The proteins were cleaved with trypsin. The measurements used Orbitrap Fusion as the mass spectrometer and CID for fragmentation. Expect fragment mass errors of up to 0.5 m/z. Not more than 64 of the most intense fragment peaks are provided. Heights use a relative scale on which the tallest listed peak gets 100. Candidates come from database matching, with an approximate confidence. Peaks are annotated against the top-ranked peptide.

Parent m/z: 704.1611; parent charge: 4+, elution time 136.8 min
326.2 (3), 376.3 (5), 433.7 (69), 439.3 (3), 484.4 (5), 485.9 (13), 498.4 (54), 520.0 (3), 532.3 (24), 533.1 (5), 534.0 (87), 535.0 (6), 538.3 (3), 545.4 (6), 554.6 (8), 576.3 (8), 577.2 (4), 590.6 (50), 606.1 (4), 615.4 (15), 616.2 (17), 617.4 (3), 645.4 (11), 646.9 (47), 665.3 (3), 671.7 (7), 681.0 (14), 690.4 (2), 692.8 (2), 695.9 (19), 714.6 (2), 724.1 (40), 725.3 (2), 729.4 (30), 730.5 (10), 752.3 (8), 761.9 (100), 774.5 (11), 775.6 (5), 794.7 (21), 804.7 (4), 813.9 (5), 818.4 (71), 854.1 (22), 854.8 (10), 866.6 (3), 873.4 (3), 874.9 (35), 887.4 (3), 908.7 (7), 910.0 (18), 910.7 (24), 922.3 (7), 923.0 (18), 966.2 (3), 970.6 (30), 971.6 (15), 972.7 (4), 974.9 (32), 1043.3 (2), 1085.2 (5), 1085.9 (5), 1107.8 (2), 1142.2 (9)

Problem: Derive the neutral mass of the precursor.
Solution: 2812.615 Da, obtained as 4 × (m/z − 1.00728).

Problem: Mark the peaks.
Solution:
ion	m/z
y1 +K[TMT6plex]	376.3
y3 +VG	532.3
y4 +I	645.4
y5 +E	774.5
y7 +PV	970.6
y7++	485.9
y8 +H	1107.8
y14++	874.9
y15++ +A	910.0
y16++ +E	974.9
y17++ +H	1043.3
b3 +[TMT6plex]-TLT	545.4
b4 +A	616.2
b5 +I	729.4
b6 +H	866.6
b6++	433.7
b7++ +E	498.4
b8++ +A	534.0
b9++ +I	590.6
b10++ +L	646.9
b14++	854.1
b15+++ +H	615.4
b17+++ +PV	681.0
b18++ +E	1085.2
b18+++	724.1
b20+++ +IV	794.7
b13++ or y13++	818.4
b4 isotope	617.4
b5 isotope	730.5
y5 isotope	775.6
y7 isotope	971.6

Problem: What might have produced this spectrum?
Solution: [TMT6plex]-TLTAIHEAILDDIAHPVEIVGK[TMT6plex], 0.99

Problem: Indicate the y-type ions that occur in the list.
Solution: y1, y3, y4, y5, y7, y8, y14, y15, y16 and y17.

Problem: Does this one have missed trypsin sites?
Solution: No missed sites.

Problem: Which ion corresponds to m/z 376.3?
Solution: m/z 376.3, ion y1, the last residue (K), charge 1+.

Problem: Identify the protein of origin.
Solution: 40S ribosomal protein S7 (PAPYR_4824, A0ABQ8UJ93), residues 119 to 140.